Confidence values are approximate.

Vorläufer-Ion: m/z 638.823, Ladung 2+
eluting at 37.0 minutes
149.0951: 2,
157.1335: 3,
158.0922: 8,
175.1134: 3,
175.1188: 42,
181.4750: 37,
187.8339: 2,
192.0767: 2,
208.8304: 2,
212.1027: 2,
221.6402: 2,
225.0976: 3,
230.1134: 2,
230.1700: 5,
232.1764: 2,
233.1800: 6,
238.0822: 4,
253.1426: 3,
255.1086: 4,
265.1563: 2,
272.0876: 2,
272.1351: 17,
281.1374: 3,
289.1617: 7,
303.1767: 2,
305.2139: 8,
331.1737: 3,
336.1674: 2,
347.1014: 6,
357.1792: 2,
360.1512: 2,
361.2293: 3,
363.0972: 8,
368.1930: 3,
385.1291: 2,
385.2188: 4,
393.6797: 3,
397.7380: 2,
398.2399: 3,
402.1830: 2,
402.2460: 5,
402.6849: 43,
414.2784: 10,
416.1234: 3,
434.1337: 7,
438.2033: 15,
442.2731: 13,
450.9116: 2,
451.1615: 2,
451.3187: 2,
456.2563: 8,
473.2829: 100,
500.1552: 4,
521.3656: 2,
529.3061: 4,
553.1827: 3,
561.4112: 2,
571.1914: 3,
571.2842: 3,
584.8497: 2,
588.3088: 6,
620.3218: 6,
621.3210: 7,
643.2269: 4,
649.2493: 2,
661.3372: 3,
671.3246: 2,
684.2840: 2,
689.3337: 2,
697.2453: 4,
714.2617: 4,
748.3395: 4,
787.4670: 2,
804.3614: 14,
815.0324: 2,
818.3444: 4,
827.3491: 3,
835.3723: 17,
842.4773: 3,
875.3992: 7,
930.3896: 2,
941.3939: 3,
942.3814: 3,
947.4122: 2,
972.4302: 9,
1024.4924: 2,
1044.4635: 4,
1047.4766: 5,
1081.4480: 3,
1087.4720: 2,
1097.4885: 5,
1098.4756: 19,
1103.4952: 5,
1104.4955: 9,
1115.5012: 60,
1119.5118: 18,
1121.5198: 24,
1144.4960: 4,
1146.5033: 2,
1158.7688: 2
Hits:
1. (+304.21)-HSC(+57.02)DALNR	near certain
Modifications: a TMTpro tag on the N-terminus and carbamidomethylation on C3; Theoretical neutral mass: 1275.6315 Da; Share of listed intensity explained: 50%; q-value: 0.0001; Precursor neutral mass: 1275.631 Da
Labelled peaks:
158.0922: y1-NH3
175.1188: y1
272.1351: y2-NH3
289.1617: y2
305.2139: whole tag
347.1014: internal-C(+57.02)DA
363.0972: internal-SC(+57.02)D
385.2188: y3-NH3
393.6797: b4-H2O++
402.2460: y3
402.6849: b4++
414.2784: a1
434.1337: internal-SC(+57.02)DA
438.2033: b5++
442.2731: b1
456.2563: y4-NH3
473.2829: y4
529.3061: b2
571.2842: y5-NH3
588.3088: y5
661.3372: a3
671.3246: b3-H2O
689.3337: b3
748.3395: y6
804.3614: b4
818.3444: y7-NH3
835.3723: y7
875.3992: b5

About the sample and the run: Species in the dataset: Homo sapiens and Mus musculus. The sample: run type: fraction series; material: hippocampus; tmt channels: wild type and Crbn knockout mice (4 each); fraction: 14. For digestion, trypsin was used. Instrument and fragmentation method: Orbitrap Eclipse, HCD.